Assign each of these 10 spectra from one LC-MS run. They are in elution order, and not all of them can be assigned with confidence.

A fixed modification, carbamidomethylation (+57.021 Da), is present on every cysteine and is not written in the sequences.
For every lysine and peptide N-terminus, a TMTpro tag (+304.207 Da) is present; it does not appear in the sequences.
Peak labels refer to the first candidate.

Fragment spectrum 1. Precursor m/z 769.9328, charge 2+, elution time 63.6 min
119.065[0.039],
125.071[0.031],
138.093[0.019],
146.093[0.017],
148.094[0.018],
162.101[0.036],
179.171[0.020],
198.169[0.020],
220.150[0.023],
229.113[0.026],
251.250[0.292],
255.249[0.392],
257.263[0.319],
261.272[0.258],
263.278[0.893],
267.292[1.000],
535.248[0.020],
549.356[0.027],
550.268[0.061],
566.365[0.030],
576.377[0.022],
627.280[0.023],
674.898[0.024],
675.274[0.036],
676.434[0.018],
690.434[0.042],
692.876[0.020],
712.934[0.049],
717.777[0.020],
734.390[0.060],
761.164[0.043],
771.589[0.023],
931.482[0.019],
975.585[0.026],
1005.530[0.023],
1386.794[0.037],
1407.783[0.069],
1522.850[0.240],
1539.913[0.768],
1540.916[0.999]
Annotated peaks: -
Likeliest peptide: no peptide assigned
Neutral mass: 1537.851 Da

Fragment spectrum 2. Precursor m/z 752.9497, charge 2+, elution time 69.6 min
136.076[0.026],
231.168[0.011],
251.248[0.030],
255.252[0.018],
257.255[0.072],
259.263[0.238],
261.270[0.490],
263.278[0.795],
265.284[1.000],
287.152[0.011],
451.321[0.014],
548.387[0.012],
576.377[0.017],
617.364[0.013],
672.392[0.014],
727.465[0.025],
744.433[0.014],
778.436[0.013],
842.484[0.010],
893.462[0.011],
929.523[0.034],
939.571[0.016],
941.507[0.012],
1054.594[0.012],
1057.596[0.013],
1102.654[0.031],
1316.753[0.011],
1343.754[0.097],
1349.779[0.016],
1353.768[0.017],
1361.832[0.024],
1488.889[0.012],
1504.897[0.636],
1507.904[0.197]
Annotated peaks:
* 451.321 = y1 +K
* 727.465 = y3 +YL
* 842.484 = y4 +D
* 778.436 = b5
* 941.507 = b6 +Y
* 1054.594 = b7 +L
* 744.433 = parent-NH3^2
* 1504.897 = parent
* 136.076 = immonium Y
Likeliest peptide: GSLTDYLK
Est. probability: 40%
Other candidates: other [60%]
Neutral mass: 1503.885 Da

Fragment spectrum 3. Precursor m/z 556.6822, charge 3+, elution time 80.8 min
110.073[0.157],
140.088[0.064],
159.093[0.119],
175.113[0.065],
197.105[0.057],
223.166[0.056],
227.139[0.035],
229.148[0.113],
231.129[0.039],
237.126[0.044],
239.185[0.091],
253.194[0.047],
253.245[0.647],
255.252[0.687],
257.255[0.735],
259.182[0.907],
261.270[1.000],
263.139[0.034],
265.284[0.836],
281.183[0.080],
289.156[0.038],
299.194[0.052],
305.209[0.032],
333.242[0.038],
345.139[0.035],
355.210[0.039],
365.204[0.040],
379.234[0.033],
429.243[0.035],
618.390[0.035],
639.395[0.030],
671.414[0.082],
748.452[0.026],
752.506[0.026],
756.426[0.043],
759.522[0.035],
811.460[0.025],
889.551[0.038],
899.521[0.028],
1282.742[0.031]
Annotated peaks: -
Likeliest peptide: none found
Neutral mass: 1667.025 Da

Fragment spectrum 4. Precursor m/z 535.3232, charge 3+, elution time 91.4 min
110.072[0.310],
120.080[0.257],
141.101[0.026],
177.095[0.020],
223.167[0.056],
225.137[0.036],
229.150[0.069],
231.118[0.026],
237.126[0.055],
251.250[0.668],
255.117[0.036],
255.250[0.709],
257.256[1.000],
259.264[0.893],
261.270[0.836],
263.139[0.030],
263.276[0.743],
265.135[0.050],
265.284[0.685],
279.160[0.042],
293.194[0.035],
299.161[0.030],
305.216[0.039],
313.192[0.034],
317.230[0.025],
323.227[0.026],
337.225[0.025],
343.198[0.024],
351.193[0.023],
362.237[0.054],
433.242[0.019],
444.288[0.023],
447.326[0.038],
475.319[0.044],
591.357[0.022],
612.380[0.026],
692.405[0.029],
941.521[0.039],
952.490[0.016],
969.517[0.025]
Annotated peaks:
* 969.517 = b5
* 591.357 = b2-NH3
* 692.405 = b3-NH3
* 952.490 = b5-NH3
* 941.521 = a5
* 120.080 = immonium F
* 305.216 = intact tag
Likeliest peptide: RFTMELAK
Est. probability: 30%
Other candidates: other [70%]
Neutral mass: 1602.948 Da

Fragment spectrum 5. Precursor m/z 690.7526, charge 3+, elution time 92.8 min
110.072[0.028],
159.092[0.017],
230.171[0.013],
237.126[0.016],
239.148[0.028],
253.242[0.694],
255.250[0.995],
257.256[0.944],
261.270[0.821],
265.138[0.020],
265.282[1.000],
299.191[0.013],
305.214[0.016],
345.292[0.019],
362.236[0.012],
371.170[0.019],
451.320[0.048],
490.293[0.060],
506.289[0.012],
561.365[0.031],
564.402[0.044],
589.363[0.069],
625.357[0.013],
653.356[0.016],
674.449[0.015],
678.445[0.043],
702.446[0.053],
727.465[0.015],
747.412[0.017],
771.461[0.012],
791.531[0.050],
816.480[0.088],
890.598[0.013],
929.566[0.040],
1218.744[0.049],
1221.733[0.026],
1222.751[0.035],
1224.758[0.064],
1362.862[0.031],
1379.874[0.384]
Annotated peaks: -
Likeliest peptide: no confident match
Neutral mass: 2069.236 Da

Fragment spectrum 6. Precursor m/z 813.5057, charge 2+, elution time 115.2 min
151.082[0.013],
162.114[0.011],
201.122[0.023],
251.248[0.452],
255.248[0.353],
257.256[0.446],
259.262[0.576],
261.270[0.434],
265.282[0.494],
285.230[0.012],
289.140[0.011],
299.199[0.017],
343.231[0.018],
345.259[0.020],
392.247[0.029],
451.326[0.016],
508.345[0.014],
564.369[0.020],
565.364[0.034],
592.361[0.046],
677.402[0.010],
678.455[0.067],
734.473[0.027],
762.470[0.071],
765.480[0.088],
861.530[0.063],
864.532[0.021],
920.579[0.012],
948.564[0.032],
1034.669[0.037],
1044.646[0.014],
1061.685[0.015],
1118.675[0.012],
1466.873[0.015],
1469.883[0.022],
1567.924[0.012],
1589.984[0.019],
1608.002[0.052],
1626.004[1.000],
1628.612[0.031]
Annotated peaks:
* 451.326 = y1 +K
* 508.345 = y2 +G
* 1034.669 = y8
* 392.247 = b1 +S
* 592.361 = b3 +TV
* 1118.675 = b9
* 861.530 = y6-NH3
* 564.369 = a3
Likeliest peptide: STVGVAVLSGK
Est. probability: 20%
Other candidates: ICVALSRAK [5%]; other [75%]
Different peptides fit this precursor.
Neutral mass: 1624.997 Da

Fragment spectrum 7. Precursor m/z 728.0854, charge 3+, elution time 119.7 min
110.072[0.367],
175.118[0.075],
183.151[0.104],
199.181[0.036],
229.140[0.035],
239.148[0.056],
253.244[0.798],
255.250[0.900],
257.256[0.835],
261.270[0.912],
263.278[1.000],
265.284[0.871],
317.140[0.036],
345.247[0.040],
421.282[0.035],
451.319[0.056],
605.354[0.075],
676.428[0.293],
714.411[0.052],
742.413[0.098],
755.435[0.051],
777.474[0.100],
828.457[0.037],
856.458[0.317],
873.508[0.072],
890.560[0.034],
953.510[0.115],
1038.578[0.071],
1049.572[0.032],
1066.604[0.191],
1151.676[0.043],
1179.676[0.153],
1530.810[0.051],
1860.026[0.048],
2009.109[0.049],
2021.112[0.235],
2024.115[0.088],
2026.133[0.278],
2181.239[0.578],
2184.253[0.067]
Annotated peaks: -
Likeliest peptide: no reliable match
Neutral mass: 2181.234 Da

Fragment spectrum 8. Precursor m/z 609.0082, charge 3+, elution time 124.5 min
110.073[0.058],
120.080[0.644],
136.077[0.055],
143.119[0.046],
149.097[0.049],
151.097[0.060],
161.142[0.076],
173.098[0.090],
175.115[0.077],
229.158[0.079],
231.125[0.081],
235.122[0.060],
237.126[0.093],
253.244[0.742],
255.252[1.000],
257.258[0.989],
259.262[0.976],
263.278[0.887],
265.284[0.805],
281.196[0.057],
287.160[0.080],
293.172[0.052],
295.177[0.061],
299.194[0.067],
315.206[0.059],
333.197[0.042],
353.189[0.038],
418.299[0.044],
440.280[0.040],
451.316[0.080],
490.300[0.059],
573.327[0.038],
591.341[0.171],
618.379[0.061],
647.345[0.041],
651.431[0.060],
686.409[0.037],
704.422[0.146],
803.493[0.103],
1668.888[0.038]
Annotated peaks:
* 451.316 = y1 +K
* 418.299 = b1 +L
* 704.422 = y4-H2O
Likeliest peptide: LAPGVGGSCVGDK
Est. probability: 30%
Other candidates: other [70%]
Neutral mass: 1824.003 Da

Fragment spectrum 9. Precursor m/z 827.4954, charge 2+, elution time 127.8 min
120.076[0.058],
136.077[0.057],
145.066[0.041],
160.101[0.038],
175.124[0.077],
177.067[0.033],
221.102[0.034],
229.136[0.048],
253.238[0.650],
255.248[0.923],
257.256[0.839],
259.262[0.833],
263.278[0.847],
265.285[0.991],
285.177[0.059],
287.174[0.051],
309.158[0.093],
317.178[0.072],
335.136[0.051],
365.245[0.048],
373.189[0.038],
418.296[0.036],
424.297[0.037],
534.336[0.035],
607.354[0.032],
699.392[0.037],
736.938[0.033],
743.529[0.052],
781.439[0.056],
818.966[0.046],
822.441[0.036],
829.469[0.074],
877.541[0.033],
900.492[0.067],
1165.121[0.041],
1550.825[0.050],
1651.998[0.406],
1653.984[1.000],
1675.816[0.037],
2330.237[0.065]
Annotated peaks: -
Likeliest peptide: no peptide assigned
Neutral mass: 1652.976 Da

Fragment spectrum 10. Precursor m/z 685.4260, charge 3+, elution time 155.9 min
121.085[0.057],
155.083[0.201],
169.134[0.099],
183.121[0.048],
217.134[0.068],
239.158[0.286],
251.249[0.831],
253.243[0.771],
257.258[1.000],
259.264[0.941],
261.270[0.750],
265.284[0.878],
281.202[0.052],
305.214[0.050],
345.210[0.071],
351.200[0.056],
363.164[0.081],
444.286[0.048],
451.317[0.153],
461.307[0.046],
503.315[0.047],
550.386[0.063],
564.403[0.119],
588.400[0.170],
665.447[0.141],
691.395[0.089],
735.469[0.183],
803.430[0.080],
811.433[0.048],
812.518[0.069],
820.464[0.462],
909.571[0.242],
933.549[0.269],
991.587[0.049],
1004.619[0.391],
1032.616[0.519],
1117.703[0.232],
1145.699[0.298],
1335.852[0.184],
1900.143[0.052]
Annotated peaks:
* 451.317 = y1 +K
* 564.403 = y2 +I
* 665.447 = y3 +T
* 461.307 = b1 +R
* 305.214 = intact tag
Likeliest peptide: RSFVSQAVPITIK
Est. probability: 40%
Other candidates: other [60%]
Neutral mass: 2053.256 Da

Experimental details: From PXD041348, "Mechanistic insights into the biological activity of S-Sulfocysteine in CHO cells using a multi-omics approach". In terms of species, the sample is from Cricetulus griseus. Experimental condition: run type: fraction series; strain: CHO-K1 GS; material: cells; extract: tryptic peptides, high pH reversed-phase fraction; fraction: fraction 4. Proteins were digested with trypsin. The mass spectrometer was timsTOF Pro.